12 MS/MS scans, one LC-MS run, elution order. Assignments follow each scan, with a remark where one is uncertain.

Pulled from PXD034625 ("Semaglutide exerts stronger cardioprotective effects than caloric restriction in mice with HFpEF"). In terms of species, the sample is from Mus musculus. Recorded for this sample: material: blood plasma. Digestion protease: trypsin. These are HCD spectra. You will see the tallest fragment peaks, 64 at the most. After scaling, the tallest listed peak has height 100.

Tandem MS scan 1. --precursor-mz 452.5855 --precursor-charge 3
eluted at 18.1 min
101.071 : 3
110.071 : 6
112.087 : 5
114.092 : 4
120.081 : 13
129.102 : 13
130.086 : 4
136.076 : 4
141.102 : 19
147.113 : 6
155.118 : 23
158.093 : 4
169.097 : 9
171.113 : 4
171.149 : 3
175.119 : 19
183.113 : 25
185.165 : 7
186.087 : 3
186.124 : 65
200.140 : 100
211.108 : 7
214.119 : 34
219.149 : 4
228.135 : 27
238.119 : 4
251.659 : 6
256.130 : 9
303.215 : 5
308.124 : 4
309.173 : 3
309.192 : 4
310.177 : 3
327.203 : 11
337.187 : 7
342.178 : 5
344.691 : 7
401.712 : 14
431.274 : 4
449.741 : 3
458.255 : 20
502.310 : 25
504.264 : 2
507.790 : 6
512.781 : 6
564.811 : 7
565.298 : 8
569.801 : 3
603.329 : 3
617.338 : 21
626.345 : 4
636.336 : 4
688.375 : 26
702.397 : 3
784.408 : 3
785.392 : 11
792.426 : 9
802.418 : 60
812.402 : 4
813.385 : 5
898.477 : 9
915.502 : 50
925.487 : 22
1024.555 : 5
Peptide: NINVLNADAQKR
Assignment confidence: almost certain, 99%
Identified fragments:
101.071 : 3 [Imm-Q]
110.071 : 6 [n/a]
112.087 : 5 [Imm-R-NH3]
114.092 : 4 [n/a]
120.081 : 13 [n/a]
129.102 : 13 [n/a]
130.086 : 4 [n/a]
136.076 : 4 [n/a]
141.102 : 19 [n/a]
147.113 : 6 [n/a]
155.118 : 23 [n/a]
158.093 : 4 [y1-NH3]
169.097 : 9 [n/a]
171.113 : 4 [n/a]
171.149 : 3 [n/a]
175.119 : 19 [y1]
183.113 : 25 [n/a]
185.165 : 7 [n/a]
186.087 : 3 [internal NA]
186.124 : 65 [internal NV-CO]
200.140 : 100 [a2]
211.108 : 7 [b2-NH3]
214.119 : 34 [internal NV]
219.149 : 4 [n/a]
228.135 : 27 [b2]
238.119 : 4 [n/a]
251.659 : 6 [y4++]
256.130 : 9 [n/a]
303.215 : 5 [y2]
308.124 : 4 [n/a]
309.173 : 3 [y5++]
309.192 : 4 [n/a]
310.177 : 3 [n/a]
327.203 : 11 [internal INV]
337.187 : 7 [n/a]
342.178 : 5 [b3]
344.691 : 7 [y6++]
401.712 : 14 [y7++]
431.274 : 4 [y3]
449.741 : 3 [y8-NH3++]
458.255 : 20 [y8++]
502.310 : 25 [y4]
504.264 : 2 [n/a]
507.790 : 6 [y9++]
512.781 : 6 [n/a]
564.811 : 7 [y10++]
565.298 : 8 [n/a]
569.801 : 3 [n/a]
603.329 : 3 [n/a]
617.338 : 21 [y5]
626.345 : 4 [n/a]
636.336 : 4 [n/a]
688.375 : 26 [y6]
702.397 : 3 [n/a]
784.408 : 3 [y7-H2O]
785.392 : 11 [y7-NH3]
792.426 : 9 [n/a]
802.418 : 60 [y7]
812.402 : 4 [n/a]
813.385 : 5 [n/a]
898.477 : 9 [y8-NH3]
915.502 : 50 [y8]
925.487 : 22 [n/a]
1024.555 : 5 [n/a]

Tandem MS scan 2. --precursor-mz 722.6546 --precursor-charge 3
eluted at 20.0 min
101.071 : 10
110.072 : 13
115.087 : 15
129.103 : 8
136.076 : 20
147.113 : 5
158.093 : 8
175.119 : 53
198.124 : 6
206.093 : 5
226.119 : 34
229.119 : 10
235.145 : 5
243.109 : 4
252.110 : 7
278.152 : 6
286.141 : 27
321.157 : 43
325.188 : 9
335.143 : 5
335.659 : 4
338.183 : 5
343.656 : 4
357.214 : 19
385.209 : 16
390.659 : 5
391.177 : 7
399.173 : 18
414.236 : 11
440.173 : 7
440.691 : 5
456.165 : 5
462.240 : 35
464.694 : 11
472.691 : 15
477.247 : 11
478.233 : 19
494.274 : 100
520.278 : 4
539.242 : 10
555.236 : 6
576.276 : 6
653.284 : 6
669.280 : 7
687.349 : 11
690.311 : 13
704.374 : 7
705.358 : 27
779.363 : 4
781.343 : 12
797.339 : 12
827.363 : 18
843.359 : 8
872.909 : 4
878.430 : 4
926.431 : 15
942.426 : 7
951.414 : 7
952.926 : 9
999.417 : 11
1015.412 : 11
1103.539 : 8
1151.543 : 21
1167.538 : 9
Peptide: HNGM(ox)VNQM(ox)APQVSYDPSMK
Assignment confidence: almost certain, 99%
Identified fragments:
101.071 : 10 [Imm-Q]
110.072 : 13 [Imm-H]
115.087 : 15 [n/a]
129.103 : 8 [y1-H2O]
136.076 : 20 [Imm-Y]
147.113 : 5 [y1]
158.093 : 8 [n/a]
175.119 : 53 [n/a]
198.124 : 6 [n/a]
206.093 : 5 [n/a]
226.119 : 34 [n/a]
229.119 : 10 [n/a]
235.145 : 5 [n/a]
243.109 : 4 [n/a]
252.110 : 7 [b2]
278.152 : 6 [y2]
286.141 : 27 [n/a]
321.157 : 43 [n/a]
325.188 : 9 [internal PQV]
335.143 : 5 [b6++]
335.659 : 4 [n/a]
338.183 : 5 [n/a]
343.656 : 4 [n/a]
357.214 : 19 [n/a]
385.209 : 16 [n/a]
390.659 : 5 [b7-NH3++]
391.177 : 7 [n/a]
399.173 : 18 [b7++]
414.236 : 11 [n/a]
440.173 : 7 [n/a]
440.691 : 5 [n/a]
456.165 : 5 [b4]
462.240 : 35 [y4]
464.694 : 11 [n/a]
472.691 : 15 [b8++]
477.247 : 11 [n/a]
478.233 : 19 [internal QVSY]
494.274 : 100 [n/a]
520.278 : 4 [n/a]
539.242 : 10 [n/a]
555.236 : 6 [b5]
576.276 : 6 [y10++]
653.284 : 6 [n/a]
669.280 : 7 [b6]
687.349 : 11 [n/a]
690.311 : 13 [internal PQVSYD]
704.374 : 7 [n/a]
705.358 : 27 [n/a]
779.363 : 4 [n/a]
781.343 : 12 [n/a]
797.339 : 12 [b7]
827.363 : 18 [y7]
843.359 : 8 [n/a]
872.909 : 4 [n/a]
878.430 : 4 [n/a]
926.431 : 15 [y8]
942.426 : 7 [n/a]
951.414 : 7 [b9-CH4SO]
952.926 : 9 [n/a]
999.417 : 11 [n/a]
1015.412 : 11 [b9]
1103.539 : 8 [n/a]
1151.543 : 21 [y10]
1167.538 : 9 [n/a]

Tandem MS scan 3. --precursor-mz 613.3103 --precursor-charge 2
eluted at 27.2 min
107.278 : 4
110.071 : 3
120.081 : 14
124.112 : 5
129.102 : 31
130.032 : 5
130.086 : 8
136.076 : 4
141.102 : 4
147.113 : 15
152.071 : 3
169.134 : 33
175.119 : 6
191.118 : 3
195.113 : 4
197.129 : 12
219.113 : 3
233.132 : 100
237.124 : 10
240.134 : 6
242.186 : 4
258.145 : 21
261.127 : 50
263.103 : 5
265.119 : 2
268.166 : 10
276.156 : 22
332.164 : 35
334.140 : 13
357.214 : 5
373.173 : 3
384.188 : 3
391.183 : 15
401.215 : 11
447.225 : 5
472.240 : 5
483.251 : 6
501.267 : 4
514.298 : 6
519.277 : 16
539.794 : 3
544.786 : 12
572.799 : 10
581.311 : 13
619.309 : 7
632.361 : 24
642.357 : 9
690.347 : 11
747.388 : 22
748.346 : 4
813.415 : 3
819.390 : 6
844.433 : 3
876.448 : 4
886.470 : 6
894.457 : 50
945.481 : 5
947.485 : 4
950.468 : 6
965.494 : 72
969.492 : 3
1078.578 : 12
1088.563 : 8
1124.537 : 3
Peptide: unknown

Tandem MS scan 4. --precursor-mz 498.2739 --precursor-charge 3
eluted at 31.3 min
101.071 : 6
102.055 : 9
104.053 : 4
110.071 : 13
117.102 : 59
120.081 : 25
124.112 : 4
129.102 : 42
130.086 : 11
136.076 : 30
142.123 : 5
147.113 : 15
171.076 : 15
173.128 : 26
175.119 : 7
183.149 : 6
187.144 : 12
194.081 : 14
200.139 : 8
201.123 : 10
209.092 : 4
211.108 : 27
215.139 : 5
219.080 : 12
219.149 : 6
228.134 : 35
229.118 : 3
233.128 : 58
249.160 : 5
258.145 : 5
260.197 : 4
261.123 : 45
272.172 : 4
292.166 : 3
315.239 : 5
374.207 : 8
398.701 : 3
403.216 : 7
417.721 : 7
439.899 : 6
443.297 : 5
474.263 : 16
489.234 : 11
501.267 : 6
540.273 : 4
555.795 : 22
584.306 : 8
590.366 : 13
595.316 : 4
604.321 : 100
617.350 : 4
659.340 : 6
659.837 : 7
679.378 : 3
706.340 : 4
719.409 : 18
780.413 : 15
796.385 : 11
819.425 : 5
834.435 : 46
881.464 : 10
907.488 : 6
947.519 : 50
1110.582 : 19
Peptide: unassigned

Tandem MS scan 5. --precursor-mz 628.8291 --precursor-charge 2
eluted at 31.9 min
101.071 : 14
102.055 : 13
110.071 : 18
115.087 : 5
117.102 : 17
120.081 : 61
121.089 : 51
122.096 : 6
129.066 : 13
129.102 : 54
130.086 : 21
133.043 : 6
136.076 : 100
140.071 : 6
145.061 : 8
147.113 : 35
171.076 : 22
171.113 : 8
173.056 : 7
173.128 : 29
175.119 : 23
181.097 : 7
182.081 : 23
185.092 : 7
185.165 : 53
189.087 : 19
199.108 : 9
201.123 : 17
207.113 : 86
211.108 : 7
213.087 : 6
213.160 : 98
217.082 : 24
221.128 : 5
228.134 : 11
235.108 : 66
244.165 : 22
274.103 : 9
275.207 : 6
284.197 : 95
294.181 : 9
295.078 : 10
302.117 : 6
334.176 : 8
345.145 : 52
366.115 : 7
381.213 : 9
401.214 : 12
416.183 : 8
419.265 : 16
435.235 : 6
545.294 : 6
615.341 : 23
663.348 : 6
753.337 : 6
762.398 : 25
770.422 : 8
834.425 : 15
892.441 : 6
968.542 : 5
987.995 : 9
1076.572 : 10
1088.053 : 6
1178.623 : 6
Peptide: none found

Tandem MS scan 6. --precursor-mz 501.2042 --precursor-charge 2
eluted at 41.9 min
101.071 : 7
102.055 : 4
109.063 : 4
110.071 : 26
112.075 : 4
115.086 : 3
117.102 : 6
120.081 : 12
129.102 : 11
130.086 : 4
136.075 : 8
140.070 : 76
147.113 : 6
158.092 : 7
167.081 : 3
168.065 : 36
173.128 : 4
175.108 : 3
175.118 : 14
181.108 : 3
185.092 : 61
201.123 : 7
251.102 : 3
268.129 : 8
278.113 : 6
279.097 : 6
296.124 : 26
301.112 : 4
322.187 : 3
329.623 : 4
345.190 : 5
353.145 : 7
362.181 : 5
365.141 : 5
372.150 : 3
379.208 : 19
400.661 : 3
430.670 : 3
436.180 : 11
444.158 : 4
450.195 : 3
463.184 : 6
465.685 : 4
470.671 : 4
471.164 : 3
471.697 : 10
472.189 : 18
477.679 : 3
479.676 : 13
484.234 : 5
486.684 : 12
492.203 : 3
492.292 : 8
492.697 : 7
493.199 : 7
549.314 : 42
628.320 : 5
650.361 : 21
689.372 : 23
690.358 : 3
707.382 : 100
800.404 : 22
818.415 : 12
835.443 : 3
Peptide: no reliable match

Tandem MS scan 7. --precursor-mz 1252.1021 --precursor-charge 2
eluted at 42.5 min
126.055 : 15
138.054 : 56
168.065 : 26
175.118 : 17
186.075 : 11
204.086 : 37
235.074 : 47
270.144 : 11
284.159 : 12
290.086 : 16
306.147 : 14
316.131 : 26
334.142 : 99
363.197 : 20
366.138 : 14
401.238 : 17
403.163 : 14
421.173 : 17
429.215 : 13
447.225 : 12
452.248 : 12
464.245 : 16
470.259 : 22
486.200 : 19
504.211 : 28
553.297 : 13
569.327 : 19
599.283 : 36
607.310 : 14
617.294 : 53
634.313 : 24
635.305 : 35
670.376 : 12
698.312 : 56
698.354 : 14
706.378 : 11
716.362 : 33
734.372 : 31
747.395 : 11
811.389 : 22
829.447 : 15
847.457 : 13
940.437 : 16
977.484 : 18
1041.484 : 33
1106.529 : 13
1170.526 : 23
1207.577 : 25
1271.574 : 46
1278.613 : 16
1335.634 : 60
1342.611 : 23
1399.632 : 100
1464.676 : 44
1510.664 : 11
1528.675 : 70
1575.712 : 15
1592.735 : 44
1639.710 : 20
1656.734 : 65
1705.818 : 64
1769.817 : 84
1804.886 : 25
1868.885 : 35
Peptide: M(ox)SVSTLVLQEGATETEISM(ox)TSTR
Assignment confidence: almost certain, 99%
Identified fragments:
126.055 : 15 [n/a]
138.054 : 56 [n/a]
168.065 : 26 [n/a]
175.118 : 17 [y1]
186.075 : 11 [n/a]
204.086 : 37 [n/a]
235.074 : 47 [b2]
270.144 : 11 [b3-CH4SO]
284.159 : 12 [n/a]
290.086 : 16 [n/a]
306.147 : 14 [a3]
316.131 : 26 [b3-H2O]
334.142 : 99 [b3]
363.197 : 20 [y3]
366.138 : 14 [n/a]
401.238 : 17 [internal VSTL]
403.163 : 14 [b4-H2O]
421.173 : 17 [b4]
429.215 : 13 [n/a]
447.225 : 12 [n/a]
452.248 : 12 [n/a]
464.245 : 16 [y4]
470.259 : 22 [internal VLQE]
486.200 : 19 [n/a]
504.211 : 28 [b5-H2O]
553.297 : 13 [n/a]
569.327 : 19 [n/a]
599.283 : 36 [n/a]
607.310 : 14 [a6]
617.294 : 53 [b6-H2O]
634.313 : 24 [y6-CH4SO]
635.305 : 35 [b6]
670.376 : 12 [b7-CH4SO]
698.312 : 56 [y6]
698.354 : 14 [n/a]
706.378 : 11 [a7]
716.362 : 33 [b7-H2O]
734.372 : 31 [b7]
747.395 : 11 [y7-CH4SO]
811.389 : 22 [y7]
829.447 : 15 [b8-H2O]
847.457 : 13 [b8]
940.437 : 16 [y8]
977.484 : 18 [y9-CH4SO]
1041.484 : 33 [y9]
1106.529 : 13 [y10-CH4SO]
1170.526 : 23 [y10]
1207.577 : 25 [y11-CH4SO]
1271.574 : 46 [y11]
1278.613 : 16 [y12-CH4SO]
1335.634 : 60 [y13-CH4SO]
1342.611 : 23 [y12]
1399.632 : 100 [y13]
1464.676 : 44 [y14-CH4SO]
1510.664 : 11 [y14-H2O]
1528.675 : 70 [y14]
1575.712 : 15 [n/a]
1592.735 : 44 [y15-CH4SO]
1639.710 : 20 [y15-NH3]
1656.734 : 65 [y15]
1705.818 : 64 [y16-CH4SO]
1769.817 : 84 [y16]
1804.886 : 25 [y17-CH4SO]
1868.885 : 35 [y17]

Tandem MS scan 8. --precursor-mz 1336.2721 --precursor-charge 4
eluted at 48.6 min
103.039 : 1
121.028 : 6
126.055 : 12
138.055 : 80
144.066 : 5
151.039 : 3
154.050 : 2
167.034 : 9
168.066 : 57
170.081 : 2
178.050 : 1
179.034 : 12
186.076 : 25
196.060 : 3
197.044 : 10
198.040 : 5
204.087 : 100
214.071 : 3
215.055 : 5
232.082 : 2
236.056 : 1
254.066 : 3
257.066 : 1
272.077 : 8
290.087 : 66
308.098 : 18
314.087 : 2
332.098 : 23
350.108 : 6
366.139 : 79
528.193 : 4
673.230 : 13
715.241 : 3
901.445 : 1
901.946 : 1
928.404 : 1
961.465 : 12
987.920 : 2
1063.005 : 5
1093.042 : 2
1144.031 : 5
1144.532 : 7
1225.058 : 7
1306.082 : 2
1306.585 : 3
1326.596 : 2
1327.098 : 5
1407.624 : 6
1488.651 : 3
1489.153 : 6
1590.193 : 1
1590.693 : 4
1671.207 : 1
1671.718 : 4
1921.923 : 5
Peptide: not identified

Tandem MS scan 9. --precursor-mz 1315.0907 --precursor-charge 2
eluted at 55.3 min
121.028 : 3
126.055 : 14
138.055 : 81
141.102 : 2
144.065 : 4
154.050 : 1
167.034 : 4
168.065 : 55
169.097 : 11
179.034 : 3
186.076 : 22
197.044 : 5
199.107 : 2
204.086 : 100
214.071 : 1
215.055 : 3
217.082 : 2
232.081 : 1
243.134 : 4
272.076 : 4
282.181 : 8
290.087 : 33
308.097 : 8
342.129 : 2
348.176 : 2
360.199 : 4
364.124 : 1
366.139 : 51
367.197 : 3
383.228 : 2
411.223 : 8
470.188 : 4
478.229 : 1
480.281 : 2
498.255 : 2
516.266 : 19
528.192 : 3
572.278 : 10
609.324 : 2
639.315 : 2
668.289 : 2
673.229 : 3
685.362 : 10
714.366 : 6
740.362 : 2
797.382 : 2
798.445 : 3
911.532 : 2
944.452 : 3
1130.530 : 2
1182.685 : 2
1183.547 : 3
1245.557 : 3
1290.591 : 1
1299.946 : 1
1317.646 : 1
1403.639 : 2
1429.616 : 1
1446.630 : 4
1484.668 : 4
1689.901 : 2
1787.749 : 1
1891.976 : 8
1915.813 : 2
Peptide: FTDKFTGFWDSNPEDQPTPAIES
Assignment confidence: highly likely, 90%
Identified fragments:
121.028 : 3 [n/a]
126.055 : 14 [n/a]
138.055 : 81 [n/a]
141.102 : 2 [n/a]
144.065 : 4 [n/a]
154.050 : 1 [n/a]
167.034 : 4 [n/a]
168.065 : 55 [n/a]
169.097 : 11 [n/a]
179.034 : 3 [n/a]
186.076 : 22 [n/a]
197.044 : 5 [n/a]
199.107 : 2 [n/a]
204.086 : 100 [n/a]
214.071 : 1 [n/a]
215.055 : 3 [n/a]
217.082 : 2 [y2-H2O]
232.081 : 1 [n/a]
243.134 : 4 [n/a]
272.076 : 4 [n/a]
282.181 : 8 [n/a]
290.087 : 33 [n/a]
308.097 : 8 [n/a]
342.129 : 2 [n/a]
348.176 : 2 [y3]
360.199 : 4 [n/a]
364.124 : 1 [n/a]
366.139 : 51 [n/a]
367.197 : 3 [n/a]
383.228 : 2 [n/a]
411.223 : 8 [n/a]
470.188 : 4 [n/a]
478.229 : 1 [n/a]
480.281 : 2 [n/a]
498.255 : 2 [y5-H2O]
516.266 : 19 [y5]
528.192 : 3 [n/a]
572.278 : 10 [n/a]
609.324 : 2 [n/a]
639.315 : 2 [b5]
668.289 : 2 [n/a]
673.229 : 3 [n/a]
685.362 : 10 [n/a]
714.366 : 6 [y7]
740.362 : 2 [b6]
797.382 : 2 [b7]
798.445 : 3 [n/a]
911.532 : 2 [n/a]
944.452 : 3 [b8]
1130.530 : 2 [b9]
1182.685 : 2 [n/a]
1183.547 : 3 [y11]
1245.557 : 3 [b10]
1290.591 : 1 [n/a]
1299.946 : 1 [n/a]
1317.646 : 1 [n/a]
1403.639 : 2 [n/a]
1429.616 : 1 [b12-NH3]
1446.630 : 4 [b12]
1484.668 : 4 [n/a]
1689.901 : 2 [n/a]
1787.749 : 1 [b15]
1891.976 : 8 [n/a]
1915.813 : 2 [b16]

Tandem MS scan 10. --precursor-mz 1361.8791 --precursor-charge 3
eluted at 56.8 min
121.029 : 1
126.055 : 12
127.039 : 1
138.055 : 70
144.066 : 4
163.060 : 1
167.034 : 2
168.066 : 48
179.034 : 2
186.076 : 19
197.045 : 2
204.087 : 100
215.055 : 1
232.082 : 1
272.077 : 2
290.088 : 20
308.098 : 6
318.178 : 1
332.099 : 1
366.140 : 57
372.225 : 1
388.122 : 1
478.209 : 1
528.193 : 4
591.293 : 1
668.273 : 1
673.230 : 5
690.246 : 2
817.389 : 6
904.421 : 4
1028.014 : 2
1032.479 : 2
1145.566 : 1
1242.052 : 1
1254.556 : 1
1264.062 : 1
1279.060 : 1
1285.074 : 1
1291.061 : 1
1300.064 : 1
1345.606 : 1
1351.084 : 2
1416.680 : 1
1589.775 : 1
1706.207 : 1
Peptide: unidentified

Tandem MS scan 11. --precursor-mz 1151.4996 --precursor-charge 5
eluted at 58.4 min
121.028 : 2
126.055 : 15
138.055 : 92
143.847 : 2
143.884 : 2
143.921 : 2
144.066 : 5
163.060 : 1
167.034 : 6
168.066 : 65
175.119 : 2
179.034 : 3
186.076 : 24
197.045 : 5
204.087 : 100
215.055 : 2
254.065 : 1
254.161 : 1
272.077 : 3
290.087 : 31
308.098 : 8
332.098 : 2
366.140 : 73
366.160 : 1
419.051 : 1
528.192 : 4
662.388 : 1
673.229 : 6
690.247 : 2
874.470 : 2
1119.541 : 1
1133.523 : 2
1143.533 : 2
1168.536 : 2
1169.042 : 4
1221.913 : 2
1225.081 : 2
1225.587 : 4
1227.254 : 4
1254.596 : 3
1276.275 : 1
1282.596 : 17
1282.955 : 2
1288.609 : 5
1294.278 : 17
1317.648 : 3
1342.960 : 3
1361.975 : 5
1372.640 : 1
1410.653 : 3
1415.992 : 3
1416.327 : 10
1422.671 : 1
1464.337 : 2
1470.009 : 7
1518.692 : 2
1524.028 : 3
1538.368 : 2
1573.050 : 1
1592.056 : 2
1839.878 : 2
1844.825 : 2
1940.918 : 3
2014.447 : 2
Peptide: no peptide assigned

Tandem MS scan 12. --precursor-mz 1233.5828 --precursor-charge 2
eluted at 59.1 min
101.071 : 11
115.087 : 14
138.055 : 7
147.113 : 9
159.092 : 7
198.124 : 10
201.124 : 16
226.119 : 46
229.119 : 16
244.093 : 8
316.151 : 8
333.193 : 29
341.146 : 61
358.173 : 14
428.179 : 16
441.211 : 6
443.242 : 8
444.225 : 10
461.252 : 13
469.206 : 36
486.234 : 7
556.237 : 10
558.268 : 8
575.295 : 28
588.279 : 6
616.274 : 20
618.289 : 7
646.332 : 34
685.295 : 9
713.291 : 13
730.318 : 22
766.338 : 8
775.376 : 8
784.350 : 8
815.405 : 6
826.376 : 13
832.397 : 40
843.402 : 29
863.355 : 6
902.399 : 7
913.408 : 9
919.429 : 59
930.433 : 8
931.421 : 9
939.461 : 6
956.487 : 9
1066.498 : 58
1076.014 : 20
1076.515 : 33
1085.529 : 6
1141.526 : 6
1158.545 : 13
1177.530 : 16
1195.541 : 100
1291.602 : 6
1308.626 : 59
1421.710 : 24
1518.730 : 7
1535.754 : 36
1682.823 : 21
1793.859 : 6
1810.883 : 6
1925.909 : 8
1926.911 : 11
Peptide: DLSPQDQFNLIEFSGEANQWK
Assignment confidence: almost certain, 99%
Identified fragments:
101.071 : 11 [Imm-Q]
115.087 : 14 [n/a]
138.055 : 7 [n/a]
147.113 : 9 [y1]
159.092 : 7 [Imm-W]
198.124 : 10 [internal PQ-CO]
201.124 : 16 [a2]
226.119 : 46 [internal PQ]
229.119 : 16 [b2]
244.093 : 8 [internal QD]
316.151 : 8 [b3]
333.193 : 29 [y2]
341.146 : 61 [internal PQD]
358.173 : 14 [n/a]
428.179 : 16 [internal SPQD]
441.211 : 6 [n/a]
443.242 : 8 [y3-H2O]
444.225 : 10 [y3-NH3]
461.252 : 13 [y3]
469.206 : 36 [internal PQDQ]
486.234 : 7 [n/a]
556.237 : 10 [n/a]
558.268 : 8 [y4-NH3]
575.295 : 28 [y4]
588.279 : 6 [n/a]
616.274 : 20 [internal PQDQF]
618.289 : 7 [n/a]
646.332 : 34 [y5]
685.295 : 9 [n/a]
713.291 : 13 [n/a]
730.318 : 22 [internal PQDQFN]
766.338 : 8 [b7-H2O]
775.376 : 8 [y6]
784.350 : 8 [b7]
815.405 : 6 [n/a]
826.376 : 13 [n/a]
832.397 : 40 [y7]
843.402 : 29 [n/a]
863.355 : 6 [n/a]
902.399 : 7 [y8-NH3]
913.408 : 9 [b8-H2O]
919.429 : 59 [y8]
930.433 : 8 [n/a]
931.421 : 9 [b8]
939.461 : 6 [n/a]
956.487 : 9 [n/a]
1066.498 : 58 [y9]
1076.014 : 20 [y18++]
1076.515 : 33 [y18++ isotope]
1085.529 : 6 [n/a]
1141.526 : 6 [b10-NH3]
1158.545 : 13 [b10]
1177.530 : 16 [y10-H2O]
1195.541 : 100 [y10]
1291.602 : 6 [y11-NH3]
1308.626 : 59 [y11]
1421.710 : 24 [y12]
1518.730 : 7 [y13-NH3]
1535.754 : 36 [y13]
1682.823 : 21 [y14]
1793.859 : 6 [y15-NH3]
1810.883 : 6 [y15]
1925.909 : 8 [y16]
1926.911 : 11 [y16 isotope]